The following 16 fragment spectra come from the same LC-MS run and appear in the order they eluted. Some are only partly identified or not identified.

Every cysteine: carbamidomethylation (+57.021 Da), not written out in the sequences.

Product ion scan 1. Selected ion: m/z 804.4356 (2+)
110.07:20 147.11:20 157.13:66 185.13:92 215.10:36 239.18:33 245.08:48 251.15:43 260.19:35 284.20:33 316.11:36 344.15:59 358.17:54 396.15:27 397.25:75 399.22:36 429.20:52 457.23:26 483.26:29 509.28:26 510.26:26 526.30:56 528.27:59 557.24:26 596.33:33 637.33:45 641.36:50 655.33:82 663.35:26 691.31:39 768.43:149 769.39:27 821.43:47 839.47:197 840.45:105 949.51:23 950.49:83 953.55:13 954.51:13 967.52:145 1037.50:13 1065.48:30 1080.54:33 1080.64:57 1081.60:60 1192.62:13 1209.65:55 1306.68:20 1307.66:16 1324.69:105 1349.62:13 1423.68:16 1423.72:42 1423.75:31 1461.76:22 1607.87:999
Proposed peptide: ALVDELQALEEHLK
Match probability: 99%
Explained intensity: 79%
Precursor neutral mass: 1606.857 Da
Annotated peaks:
- y1, 147.11
- a2, 157.13
- b2, 185.13
- internal-VD, 215.10
- internal-DE, 245.08
- internal-HL, 251.15
- y2, 260.19
- b3, 284.20
- internal-EEH, 396.15
- y3, 397.25
- b4, 399.22
- y4-NH3, 509.28
- b5-H2O, 510.26
- y4, 526.30
- b5, 528.27
- y10-H2O²⁺, 596.33
- y5-H2O, 637.33
- b6, 641.36
- y5, 655.33
- y6, 768.43
- y7, 839.47
- b8, 840.45
- y8-H2O, 949.51
- y8-NH3, 950.49
- b9, 953.55
- y8, 967.52
- y10-NH3, 1192.62
- y10, 1209.65
- y11-H2O, 1306.68
- y11-NH3, 1307.66
- y11, 1324.69
- y12, 1423.75
- b13, 1461.76
- p, 1607.87

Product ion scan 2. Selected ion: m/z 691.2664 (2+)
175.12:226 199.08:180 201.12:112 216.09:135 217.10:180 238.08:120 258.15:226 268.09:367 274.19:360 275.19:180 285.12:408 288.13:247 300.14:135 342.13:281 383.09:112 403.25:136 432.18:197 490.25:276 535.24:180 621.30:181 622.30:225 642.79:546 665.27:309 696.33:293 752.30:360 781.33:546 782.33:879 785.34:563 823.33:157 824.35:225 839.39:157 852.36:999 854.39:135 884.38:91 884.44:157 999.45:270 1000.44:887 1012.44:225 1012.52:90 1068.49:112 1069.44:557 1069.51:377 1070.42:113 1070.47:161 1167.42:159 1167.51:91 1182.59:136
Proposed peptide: SQS(ph)FACMSEVR
Match probability: 80%
Other possibilities: S(ph)QSFACMSEVR (20%)
Positional isomers that this scan does not fully resolve.
Precursor neutral mass: 1380.518 Da
Annotated peaks for the leading candidate:
- b2-NH3, 199.08
- y2, 274.19
- b3-H3PO4, 285.12
- b3, 383.09
- b4-H3PO4, 432.18
- y4, 490.25
- y5, 621.30
- y6, 781.33
- y7, 852.36
- y8, 999.45

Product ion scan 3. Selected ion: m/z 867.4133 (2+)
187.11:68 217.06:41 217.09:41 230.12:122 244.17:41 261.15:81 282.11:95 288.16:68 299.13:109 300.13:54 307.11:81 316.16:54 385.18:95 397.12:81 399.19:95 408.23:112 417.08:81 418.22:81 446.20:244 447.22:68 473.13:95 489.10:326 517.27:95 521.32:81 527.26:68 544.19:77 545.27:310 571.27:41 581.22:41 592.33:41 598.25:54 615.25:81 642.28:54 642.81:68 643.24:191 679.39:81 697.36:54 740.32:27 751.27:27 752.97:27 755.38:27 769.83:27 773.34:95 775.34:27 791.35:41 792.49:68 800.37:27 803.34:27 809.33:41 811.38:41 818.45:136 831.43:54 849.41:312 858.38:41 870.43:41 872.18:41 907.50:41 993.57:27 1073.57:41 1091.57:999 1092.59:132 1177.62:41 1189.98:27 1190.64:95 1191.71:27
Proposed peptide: T(ph)QSFVPSDLSAIFGGK
Match probability: 60%
Other possibilities: TQS(ph)FVPSDLSAIFGGK (30%)
Positional isomers that this scan does not fully resolve.
Precursor neutral mass: 1732.812 Da
Annotated peaks for the leading candidate:
- y2-NH3, 187.11
- y3, 261.15
- b3-H3PO4, 299.13
- b3, 397.12
- y4, 408.23
- b4-H3PO4, 446.20
- b4, 544.19
- b5-H3PO4, 545.27
- internal-PSDLSA, 571.27
- b5, 643.24
- b7-H2O, 809.33
- y9, 907.50
- y11-H2O, 1073.57
- y11, 1091.57
- y12, 1190.64

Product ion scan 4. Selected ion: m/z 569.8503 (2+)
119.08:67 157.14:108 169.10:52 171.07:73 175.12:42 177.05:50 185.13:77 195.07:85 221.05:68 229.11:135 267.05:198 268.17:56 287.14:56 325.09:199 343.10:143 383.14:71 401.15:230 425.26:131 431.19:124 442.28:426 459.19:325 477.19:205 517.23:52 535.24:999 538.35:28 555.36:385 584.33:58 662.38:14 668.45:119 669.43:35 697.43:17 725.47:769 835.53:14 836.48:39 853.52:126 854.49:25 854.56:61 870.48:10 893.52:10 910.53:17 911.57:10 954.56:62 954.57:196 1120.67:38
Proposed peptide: AITQGILPAVR
Match probability: 85%
Other possibilities: AITQGIIPAVR (10%)
The I/L forms fit the peaks equally well.
Explained intensity: 43%
Precursor neutral mass: 1137.686 Da
Annotated peaks for the leading candidate:
- a2, 157.14
- internal-PA, 169.10
- y1, 175.12
- b2, 185.13
- b3-H2O, 268.17
- y4-NH3, 425.26
- y4, 442.28
- y5, 555.36
- b6, 584.33
- y6, 668.45
- a7, 669.43
- b7, 697.43
- y7, 725.47
- y8, 853.52
- y9, 954.57

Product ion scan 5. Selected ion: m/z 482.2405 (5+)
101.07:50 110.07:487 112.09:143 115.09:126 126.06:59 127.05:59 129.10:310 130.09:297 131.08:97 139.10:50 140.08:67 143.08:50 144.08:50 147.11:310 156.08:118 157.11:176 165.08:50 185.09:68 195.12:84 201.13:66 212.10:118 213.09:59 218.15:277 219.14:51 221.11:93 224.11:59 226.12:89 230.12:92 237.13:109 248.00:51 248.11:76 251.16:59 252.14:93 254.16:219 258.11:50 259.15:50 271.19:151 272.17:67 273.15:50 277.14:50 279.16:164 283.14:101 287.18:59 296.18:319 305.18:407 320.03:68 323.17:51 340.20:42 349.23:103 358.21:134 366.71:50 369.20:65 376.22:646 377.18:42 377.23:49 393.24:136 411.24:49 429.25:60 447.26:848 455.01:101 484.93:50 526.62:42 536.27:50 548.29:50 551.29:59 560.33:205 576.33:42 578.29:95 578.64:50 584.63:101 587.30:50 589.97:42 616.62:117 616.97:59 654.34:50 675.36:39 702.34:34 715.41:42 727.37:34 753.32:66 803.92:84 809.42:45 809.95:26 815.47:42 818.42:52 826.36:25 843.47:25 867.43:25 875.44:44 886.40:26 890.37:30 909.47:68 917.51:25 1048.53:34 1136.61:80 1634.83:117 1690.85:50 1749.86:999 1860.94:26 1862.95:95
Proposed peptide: RRPPPQQHRPSGGGS(ph)GDLAASAK
Match probability: 45%
Other possibilities: RRPPPQQHRPS(ph)GGGSGDLAASAK (45%)
Positional isomers that this scan does not fully resolve.
Precursor neutral mass: 2406.166 Da
Annotated peaks for the leading candidate:
- immonium Q, 101.07
- immonium H, 110.07
- immonium R-NH3, 112.09
- internal-AA-CO, 115.09
- y1-H2O, 129.10
- y1-NH3, 130.09
- internal-AA, 143.08
- y1, 147.11
- b2²⁺, 157.11
- internal-PS, 185.09
- y2-NH3, 201.13
- y2, 218.15
- internal-PQ, 226.12
- b4²⁺, 254.16
- y3-H2O, 287.18
- b2-NH3, 296.18
- y3, 305.18
- internal-PPQ, 323.17
- y4-H2O, 358.21
- y8²⁺, 366.71
- y4, 376.22
- b3-NH3, 393.24
- y5-H2O, 429.25
- y5, 447.26
- y6, 560.33
- b17³⁺, 616.62
- y7, 675.36
- b6-NH3, 715.41
- b7-NH3, 843.47
- b17-H3PO4²⁺, 875.44
- b9-NH3, 1136.61
- b16-H3PO4, 1634.83
- b17-H3PO4, 1749.86
- b18-H3PO4, 1862.95

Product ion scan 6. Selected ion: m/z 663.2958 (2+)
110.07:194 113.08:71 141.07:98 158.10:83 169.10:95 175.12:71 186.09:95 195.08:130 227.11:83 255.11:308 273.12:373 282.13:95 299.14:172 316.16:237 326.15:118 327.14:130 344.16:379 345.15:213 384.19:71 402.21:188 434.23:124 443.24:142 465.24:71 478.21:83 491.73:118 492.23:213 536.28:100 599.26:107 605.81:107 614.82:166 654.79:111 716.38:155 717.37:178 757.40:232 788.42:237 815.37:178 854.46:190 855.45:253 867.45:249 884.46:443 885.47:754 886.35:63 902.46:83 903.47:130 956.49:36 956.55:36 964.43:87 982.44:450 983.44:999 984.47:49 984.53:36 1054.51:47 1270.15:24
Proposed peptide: GTNAPAGGTVASS(ph)R
Match probability: 55%
Other possibilities: GTNAPAGGTVAS(ph)SR (40%)
Positional isomers that this scan does not fully resolve.
Precursor neutral mass: 1324.577 Da
Annotated peaks for the leading candidate:
- b2-H2O, 141.07
- y1, 175.12
- internal-AGG, 186.09
- b3-H2O, 255.11
- b3, 273.12
- b4-H2O, 326.15
- b4, 344.16
- y4-H3PO4, 402.21
- y10²⁺, 491.73
- y5, 599.26
- p-NH3²⁺, 654.79
- y8-H3PO4, 716.38
- y10-H3PO4, 884.46
- y10-H2O, 964.43
- y10, 982.44
- b12, 984.47

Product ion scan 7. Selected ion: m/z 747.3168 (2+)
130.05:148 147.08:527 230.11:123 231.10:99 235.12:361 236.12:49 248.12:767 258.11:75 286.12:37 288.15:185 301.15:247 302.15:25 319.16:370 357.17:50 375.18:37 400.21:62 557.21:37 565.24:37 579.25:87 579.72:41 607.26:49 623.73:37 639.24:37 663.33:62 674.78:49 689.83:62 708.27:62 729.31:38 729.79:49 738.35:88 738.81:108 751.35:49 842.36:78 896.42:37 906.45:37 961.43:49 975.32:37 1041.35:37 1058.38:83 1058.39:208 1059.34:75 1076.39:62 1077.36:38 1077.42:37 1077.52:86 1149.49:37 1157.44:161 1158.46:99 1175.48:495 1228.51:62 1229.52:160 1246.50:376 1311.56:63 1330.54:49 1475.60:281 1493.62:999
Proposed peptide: HPAS(ph)PSSSSGTVATQ
Match probability: 45%
Other possibilities: HPASPS(ph)SSSGTVATQ (30%); HPASPSS(ph)SSGTVATQ (10%); HPASPSSSS(ph)GTVATQ (5%)
Positional isomers that this scan does not fully resolve.
Precursor neutral mass: 1492.619 Da
Annotated peaks for the leading candidate:
- y1-NH3, 130.05
- y1, 147.08
- y2-H2O, 230.11
- y2-NH3, 231.10
- b2, 235.12
- y2, 248.12
- b3-H2O, 288.15
- y3-H2O, 301.15
- y3, 319.16
- b4-H3PO4, 375.18
- b6-H2O, 639.24
- y7, 663.33
- p-NH3²⁺, 738.81
- b11-H2O, 1058.39
- b11, 1076.39
- b12-H3PO4, 1077.52
- b12, 1175.48
- b13-H2O, 1228.51
- b13, 1246.50
- p, 1493.62

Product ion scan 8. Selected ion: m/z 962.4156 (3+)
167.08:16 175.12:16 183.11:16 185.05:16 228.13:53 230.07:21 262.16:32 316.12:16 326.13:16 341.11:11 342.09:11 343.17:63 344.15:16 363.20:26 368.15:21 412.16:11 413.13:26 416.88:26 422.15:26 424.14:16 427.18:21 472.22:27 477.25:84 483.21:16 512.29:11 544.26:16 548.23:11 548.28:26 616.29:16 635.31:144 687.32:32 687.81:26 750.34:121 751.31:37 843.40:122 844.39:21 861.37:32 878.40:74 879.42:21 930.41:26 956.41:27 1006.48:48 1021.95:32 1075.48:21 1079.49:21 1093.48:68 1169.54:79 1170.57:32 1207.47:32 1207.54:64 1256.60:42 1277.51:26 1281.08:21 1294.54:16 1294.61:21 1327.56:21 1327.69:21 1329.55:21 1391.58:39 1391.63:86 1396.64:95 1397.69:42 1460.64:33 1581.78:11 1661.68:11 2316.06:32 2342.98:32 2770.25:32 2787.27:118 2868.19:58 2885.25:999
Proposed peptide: LNDEASGRPTQSAS(ph)PSNSQQDSANTSR
Match probability: 95%
Explained intensity: 69%
Precursor neutral mass: 2884.225 Da
Annotated peaks:
- y1, 175.12
- b2, 228.13
- y2, 262.16
- b3-NH3, 326.13
- b3, 343.17
- y3, 363.20
- y5, 548.28
- y6, 635.31
- y13-H2O²⁺, 687.32
- y13-NH3²⁺, 687.81
- y7, 750.34
- b8, 843.40
- y8-NH3, 861.37
- y8, 878.40
- p-H2O³⁺, 956.41
- y10-H2O, 1075.48
- y21-H3PO4²⁺, 1079.49
- y10, 1093.48
- b11, 1169.54
- y11, 1207.54
- b12, 1256.60
- y12-NH3, 1277.51
- y12, 1294.54
- y25²⁺, 1329.55
- y13, 1391.63
- b14-H3PO4, 1396.64
- y14-H3PO4, 1460.64
- b16-NH3, 1661.68
- y23-H3PO4, 2316.06
- y22, 2342.98
- p, 2885.25

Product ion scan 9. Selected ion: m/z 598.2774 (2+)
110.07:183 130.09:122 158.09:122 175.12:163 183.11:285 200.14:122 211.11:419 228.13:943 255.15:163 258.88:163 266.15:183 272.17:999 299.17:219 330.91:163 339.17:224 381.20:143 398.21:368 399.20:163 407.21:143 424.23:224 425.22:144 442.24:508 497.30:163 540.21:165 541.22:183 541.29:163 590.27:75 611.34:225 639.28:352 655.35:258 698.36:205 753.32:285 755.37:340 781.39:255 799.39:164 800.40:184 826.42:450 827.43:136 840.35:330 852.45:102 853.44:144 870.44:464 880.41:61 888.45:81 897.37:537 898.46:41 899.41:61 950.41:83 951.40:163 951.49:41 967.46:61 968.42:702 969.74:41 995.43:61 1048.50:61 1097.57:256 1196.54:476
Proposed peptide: LNAGSNVTS(ph)PR
Match probability: 95%
Explained intensity: 58%
Precursor neutral mass: 1194.540 Da
Annotated peaks:
- y1-NH3, 158.09
- y1, 175.12
- a2, 200.14
- b2-NH3, 211.11
- b2, 228.13
- y2, 272.17
- b3, 299.17
- b4-NH3, 339.17
- b5-H2O, 425.22
- y4-H3PO4, 442.24
- y4, 540.21
- y5, 639.28
- y6-H3PO4, 655.35
- y6, 753.32
- y8-H3PO4, 799.39
- b9-H3PO4, 826.42
- y7, 840.35
- y9-H3PO4, 870.44
- y8, 897.37
- y9-H2O, 950.41
- y9-NH3, 951.40
- y9, 968.42

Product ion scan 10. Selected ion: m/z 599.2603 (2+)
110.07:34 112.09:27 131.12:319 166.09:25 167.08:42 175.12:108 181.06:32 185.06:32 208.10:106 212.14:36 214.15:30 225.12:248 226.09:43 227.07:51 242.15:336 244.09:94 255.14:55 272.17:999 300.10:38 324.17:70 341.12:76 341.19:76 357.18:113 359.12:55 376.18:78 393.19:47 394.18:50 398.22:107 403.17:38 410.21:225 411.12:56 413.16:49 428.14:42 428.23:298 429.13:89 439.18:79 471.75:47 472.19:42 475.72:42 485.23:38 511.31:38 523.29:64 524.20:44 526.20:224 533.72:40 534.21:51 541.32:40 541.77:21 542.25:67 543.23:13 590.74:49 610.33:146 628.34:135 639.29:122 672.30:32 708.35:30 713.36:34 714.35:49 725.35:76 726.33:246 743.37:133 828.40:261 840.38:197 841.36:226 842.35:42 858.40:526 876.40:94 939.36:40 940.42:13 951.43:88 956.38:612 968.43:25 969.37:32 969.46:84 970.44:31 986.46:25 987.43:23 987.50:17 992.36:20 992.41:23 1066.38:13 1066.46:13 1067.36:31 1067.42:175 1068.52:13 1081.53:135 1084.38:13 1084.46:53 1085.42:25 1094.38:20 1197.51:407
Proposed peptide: IQDDSISS(ph)PR
Match probability: 99%
Explained intensity: 55%
Precursor neutral mass: 1196.506 Da
Annotated peaks:
- immonium R-NH3, 112.09
- y1, 175.12
- b2-NH3, 225.12
- b2, 242.15
- internal-QD, 244.09
- y2-NH3, 255.14
- y2, 272.17
- y3-H3PO4, 341.19
- b3, 357.18
- y4-H3PO4, 428.23
- y3, 439.18
- y4, 526.20
- y9-H2O²⁺, 533.72
- y9-NH3²⁺, 534.21
- y5-H3PO4, 541.32
- p-NH3²⁺, 590.74
- y6-H3PO4, 628.34
- y5, 639.29
- y6, 726.33
- y7-H3PO4, 743.37
- y7, 841.36
- y8-H3PO4, 858.40
- y8-NH3, 939.36
- y8, 956.38
- y9-H3PO4, 986.46
- y9-NH3, 1067.42
- y9, 1084.46

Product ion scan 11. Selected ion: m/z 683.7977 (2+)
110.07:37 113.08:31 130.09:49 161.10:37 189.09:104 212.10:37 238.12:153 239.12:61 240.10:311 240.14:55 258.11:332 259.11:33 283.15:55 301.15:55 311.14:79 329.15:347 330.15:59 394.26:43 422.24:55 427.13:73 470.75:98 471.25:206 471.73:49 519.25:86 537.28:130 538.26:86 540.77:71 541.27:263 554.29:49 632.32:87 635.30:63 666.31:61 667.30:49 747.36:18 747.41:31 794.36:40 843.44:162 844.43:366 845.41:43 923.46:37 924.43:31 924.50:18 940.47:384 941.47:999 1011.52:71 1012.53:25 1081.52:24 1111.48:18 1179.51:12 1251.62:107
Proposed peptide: TSS(ph)APPNLDEQK
Match probability: 85%
Explained intensity: 25%
Precursor neutral mass: 1365.581 Da
Annotated peaks:
- y1-NH3, 130.09
- b2, 189.09
- b4-H3PO4, 329.15
- internal-PPNL, 422.24
- b4, 427.13
- y4, 519.25
- y10-H3PO4²⁺, 540.77
- y5, 632.32
- internal-PPNLDE, 666.31
- y8-NH3, 923.46
- y8, 940.47
- y9, 1011.52

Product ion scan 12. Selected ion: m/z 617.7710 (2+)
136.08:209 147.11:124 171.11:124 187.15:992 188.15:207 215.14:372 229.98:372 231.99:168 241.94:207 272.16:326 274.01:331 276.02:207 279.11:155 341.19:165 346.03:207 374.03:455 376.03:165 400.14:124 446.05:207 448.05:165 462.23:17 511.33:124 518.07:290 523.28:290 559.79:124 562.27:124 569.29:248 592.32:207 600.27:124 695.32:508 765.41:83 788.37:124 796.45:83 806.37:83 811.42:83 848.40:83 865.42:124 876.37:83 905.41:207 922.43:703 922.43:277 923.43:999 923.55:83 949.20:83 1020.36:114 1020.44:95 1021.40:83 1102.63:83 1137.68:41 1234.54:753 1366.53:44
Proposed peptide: TLGS(ph)TGDYAAAK
Match probability: 85%
Other possibilities: TLGST(ph)GDYAAAK (5%)
Positional isomers that this scan does not fully resolve.
Explained intensity: 30%
Precursor neutral mass: 1233.527 Da
Annotated peaks for the leading candidate:
- immonium Y, 136.08
- y1, 147.11
- a2, 187.15
- b2, 215.14
- b3, 272.16
- y5, 523.28
- y7, 695.32
- y10-H3PO4, 922.43

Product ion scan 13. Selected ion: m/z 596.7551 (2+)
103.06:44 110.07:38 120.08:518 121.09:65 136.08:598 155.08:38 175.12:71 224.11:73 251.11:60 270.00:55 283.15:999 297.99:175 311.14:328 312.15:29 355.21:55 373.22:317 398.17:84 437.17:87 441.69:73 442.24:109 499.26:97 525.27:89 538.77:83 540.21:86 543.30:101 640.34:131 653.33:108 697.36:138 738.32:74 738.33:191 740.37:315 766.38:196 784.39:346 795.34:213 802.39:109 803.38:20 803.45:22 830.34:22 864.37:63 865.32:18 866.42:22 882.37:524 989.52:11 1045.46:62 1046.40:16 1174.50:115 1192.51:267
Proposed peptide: FYSGPTS(ph)PTR
Match probability: 98%
Explained intensity: 73%
Precursor neutral mass: 1191.496 Da
Annotated peaks:
- immonium F, 120.08
- immonium Y, 136.08
- internal-GP, 155.08
- y1, 175.12
- a2, 283.15
- b2, 311.14
- y3-H2O, 355.21
- y3, 373.22
- b3, 398.17
- b4-H2O, 437.17
- y8²⁺, 441.69
- y4-H3PO4, 442.24
- y4, 540.21
- y5-H3PO4, 543.30
- y6-H3PO4, 640.34
- y7-H3PO4, 697.36
- y6, 738.32
- y8-H3PO4, 784.39
- y7, 795.34
- y8-H2O, 864.37
- y8, 882.37
- y9, 1045.46
- p, 1192.51

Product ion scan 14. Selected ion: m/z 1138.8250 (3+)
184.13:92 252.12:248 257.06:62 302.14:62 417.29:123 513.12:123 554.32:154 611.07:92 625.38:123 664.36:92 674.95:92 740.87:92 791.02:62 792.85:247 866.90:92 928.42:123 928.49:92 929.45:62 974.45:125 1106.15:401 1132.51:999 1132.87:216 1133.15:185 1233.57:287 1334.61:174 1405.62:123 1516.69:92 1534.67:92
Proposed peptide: RFLHASTDSEEGANS(ph)PTEATTPNQESTEEAK
Match probability: 40%
Other possibilities: RFLHASTDS(ph)EEGANSPTEATTPNQESTEEAK (5%); RFLHAS(ph)TDSEEGANSPTEATTPNQESTEEAK (5%)
Positional isomers that this scan does not fully resolve.
Precursor neutral mass: 3413.453 Da
Annotated peaks for the leading candidate:
- b4, 554.32
- b15-H3PO4²⁺, 792.85
- y16²⁺, 866.90
- p-H3PO4³⁺, 1106.15
- y10, 1132.51
- p-NH3³⁺, 1133.15
- y11, 1233.57
- y12, 1334.61
- y13, 1405.62
- y14-H2O, 1516.69
- y14, 1534.67

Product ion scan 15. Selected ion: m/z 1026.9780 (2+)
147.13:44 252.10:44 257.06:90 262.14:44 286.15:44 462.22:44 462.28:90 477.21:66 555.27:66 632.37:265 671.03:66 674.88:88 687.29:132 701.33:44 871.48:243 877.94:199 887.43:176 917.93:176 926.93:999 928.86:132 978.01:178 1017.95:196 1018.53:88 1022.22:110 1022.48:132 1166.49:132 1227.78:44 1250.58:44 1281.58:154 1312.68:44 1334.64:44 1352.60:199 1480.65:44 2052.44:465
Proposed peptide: VTPSTSQADGAS(ph)PAAGITVDK
Match probability: 90%
Explained intensity: 48%
Precursor neutral mass: 2051.941 Da
Annotated peaks:
- y2, 262.14
- y11²⁺, 555.27
- y6, 632.37
- y9, 871.48
- y19-H3PO4²⁺, 877.94
- y19-H2O²⁺, 917.93
- y19²⁺, 926.93
- y13, 1281.58
- y14, 1352.60
- y15, 1480.65

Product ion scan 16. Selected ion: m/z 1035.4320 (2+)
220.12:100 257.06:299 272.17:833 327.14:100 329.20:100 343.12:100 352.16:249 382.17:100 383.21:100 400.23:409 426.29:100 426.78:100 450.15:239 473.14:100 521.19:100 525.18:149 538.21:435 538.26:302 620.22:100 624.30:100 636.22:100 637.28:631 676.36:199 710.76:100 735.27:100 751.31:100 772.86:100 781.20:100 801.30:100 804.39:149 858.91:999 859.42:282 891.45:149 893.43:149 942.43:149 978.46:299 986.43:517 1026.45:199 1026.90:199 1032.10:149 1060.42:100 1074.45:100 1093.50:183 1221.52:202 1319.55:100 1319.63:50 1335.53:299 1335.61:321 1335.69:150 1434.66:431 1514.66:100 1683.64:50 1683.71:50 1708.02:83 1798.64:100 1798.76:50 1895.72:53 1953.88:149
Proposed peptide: DAS(ph)PGQVNQDSSQEFQPR
Match probability: 99%
Explained intensity: 38%
Precursor neutral mass: 2068.849 Da
Annotated peaks:
- y2, 272.17
- y3, 400.23
- b7, 735.27
- y13-H2O²⁺, 772.86
- y6, 804.39
- y15²⁺, 858.91
- y8, 978.46
- p-H3PO4²⁺, 986.43
- y9, 1093.50
- y11, 1335.61
- y12, 1434.66
- b17, 1895.72

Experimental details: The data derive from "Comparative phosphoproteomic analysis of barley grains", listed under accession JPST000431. Conditions of this sample: organism: Hordeum vulgare; material: seed embryo; extract: phosphopeptide enrichment (HAMMOC). Proteolysis: trypsin. The mass spectrometer used for acquisition was TripleTOF 5600.